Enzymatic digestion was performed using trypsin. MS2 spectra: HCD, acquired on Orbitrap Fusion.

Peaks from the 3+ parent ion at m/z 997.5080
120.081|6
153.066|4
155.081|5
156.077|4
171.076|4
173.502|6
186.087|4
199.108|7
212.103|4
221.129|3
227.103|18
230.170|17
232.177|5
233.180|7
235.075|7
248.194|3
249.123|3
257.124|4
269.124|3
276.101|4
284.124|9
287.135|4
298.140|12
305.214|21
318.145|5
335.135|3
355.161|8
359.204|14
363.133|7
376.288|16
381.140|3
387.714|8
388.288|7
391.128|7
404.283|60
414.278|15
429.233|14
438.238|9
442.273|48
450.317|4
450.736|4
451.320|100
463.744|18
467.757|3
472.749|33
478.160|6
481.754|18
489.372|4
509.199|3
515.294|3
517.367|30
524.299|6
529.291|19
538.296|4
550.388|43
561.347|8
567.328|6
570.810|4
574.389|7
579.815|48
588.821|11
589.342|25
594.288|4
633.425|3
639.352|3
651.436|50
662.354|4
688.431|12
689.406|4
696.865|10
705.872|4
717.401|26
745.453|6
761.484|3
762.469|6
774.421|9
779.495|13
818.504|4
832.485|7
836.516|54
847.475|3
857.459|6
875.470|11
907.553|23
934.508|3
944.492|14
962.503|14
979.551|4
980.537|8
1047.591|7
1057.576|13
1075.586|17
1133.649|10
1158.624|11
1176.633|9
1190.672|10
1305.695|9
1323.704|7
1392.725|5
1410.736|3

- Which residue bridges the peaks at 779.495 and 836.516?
  The residue matching the gap of 57.021 is glycine (G), residue mass 57.021.

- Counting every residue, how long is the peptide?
  22 residues long.

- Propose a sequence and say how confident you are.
  (tmtpro)-HFQGTSITFSM(ox)QDGPEAGQTVK(tmtpro) [confident]

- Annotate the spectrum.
  120.081 (imm. F), 155.081 (GP internal), 186.087 (QG internal), 199.108 (PE-CO internal), 221.129 (TF-CO internal), 227.103 (PE internal), 235.075 (SM(ox) internal), 249.123 (TF internal), 257.124 (AGQ internal), 269.124 (QGT-H2O internal), 276.101 (M(ox)Q internal), 284.124 (GPE internal), 287.135 (QGT internal), 298.140 (PEA internal), 305.214 (cleaved tag), 355.161 (GPEA internal), 359.204 (b(3)²⁺), 363.133 (SM(ox)Q internal), 387.714 (b(4)²⁺), 391.128 (M(ox)QD internal), 414.278 (a(1)), 429.233 (b(5)-H2O²⁺), 438.238 (b(5)²⁺), 442.273 (b(1)), 451.320 (y(1)), 472.749 (b(6)-H2O²⁺), 478.160 (SM(ox)QD internal), 481.754 (b(6)²⁺), 529.291 (b(7)-H2O²⁺), 538.296 (b(7)²⁺), 550.388 (y(2)), 561.347 (a(2)), 567.328 (y(8)²⁺), 579.815 (b(8)-H2O²⁺), 588.821 (b(8)²⁺), 589.342 (b(2)), 633.425 (y(3)-H2O), 651.436 (y(3)), 662.354 (b(9)²⁺), 689.406 (a(3)), 696.865 (b(10)-H2O²⁺), 705.872 (b(10)²⁺), 717.401 (b(3)), 761.484 (y(4)-H2O), 762.469 (y(4)-NH3), 774.421 (b(4)), 779.495 (y(4)), 818.504 (y(5)-H2O), 836.516 (y(5)), 847.475 (a(5)), 857.459 (b(5)-H2O), 875.470 (b(5)), 907.553 (y(6)), 934.508 (a(6)), 944.492 (b(6)-H2O), 962.503 (b(6)), 1047.591 (a(7)), 1057.576 (b(7)-H2O), 1075.586 (b(7)), 1133.649 (y(8)), 1158.624 (b(8)-H2O), 1176.633 (b(8)), 1190.672 (y(9)), 1305.695 (y(10)), 1323.704 (b(9)), 1392.725 (b(10)-H2O), 1410.736 (b(10))

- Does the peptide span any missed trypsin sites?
  Missed cleavages: none.